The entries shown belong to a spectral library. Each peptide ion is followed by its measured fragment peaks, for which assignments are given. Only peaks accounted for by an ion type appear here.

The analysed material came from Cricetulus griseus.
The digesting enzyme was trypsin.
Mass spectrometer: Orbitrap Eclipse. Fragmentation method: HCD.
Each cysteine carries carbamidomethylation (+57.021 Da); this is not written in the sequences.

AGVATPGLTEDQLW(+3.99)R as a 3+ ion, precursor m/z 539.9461
765.375 1000 y14-NH3(2+)
721.362 611 y5
951.450 550 y7
175.119 460 y1
850.409 429 y6
609.807 417 y10(2+)
478.276 412 y3
228.134 412 b3
606.333 348 y4
600.810 287 y10-H2O(2+)
365.190 230 y2
382.208 226 b5-H2O
268.166 218 internal PGL
1121.565 207 y9
155.081 179 internal PG
Chance of being right: 90%

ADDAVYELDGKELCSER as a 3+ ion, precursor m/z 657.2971
749.845 1000 y12(2+)
302.098 573 b3
799.380 358 y13(2+)
187.071 335 b2
668.320 326 y11(2+)
175.119 284 y1
1093.487 275 y9
892.417 267 y15(2+)
159.076 255 a2
373.136 234 b4
978.464 229 y8
793.351 222 y6
834.892 189 y14(2+)
603.795 182 y10(2+)
489.738 150 y8(2+)
1206.578 143 y10
551.225 133 y4
664.309 130 y5
355.123 129 b4-H2O
345.141 128 a4
1075.492 115 y9-H2O
286.140 111 internal DAV
547.252 108 y9(2+)
949.922 100 y16(2+)
1335.612 100 y11
659.305 99 y11-H2O(2+)
710.337 97 b13(2+)
790.349 82 b14(2+)
Chance of being right: 99%

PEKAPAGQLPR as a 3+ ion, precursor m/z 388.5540
175.119 1000 y1
570.334 656 y5
272.171 570 y2
385.256 335 y3
262.148 301 b5(2+)
738.422 287 y7
369.718 189 y7(2+)
382.880 183 precursor-NH3(3+)
426.238 177 b4
553.309 176 y5-NH3
199.108 152 a2
641.377 147 y6
255.146 144 y2-NH3
329.184 122 internal EKA
240.135 115 internal APA
496.292 106 y4-NH3
311.172 104 internal EKA-H2O
297.667 94 b6(2+)
227.103 94 b2
809.473 88 y8
390.205 77 b8(2+)
721.406 76 y7-NH3
624.358 75 y6-NH3
381.700 68 b8-NH3(2+)
Chance of being right: 99%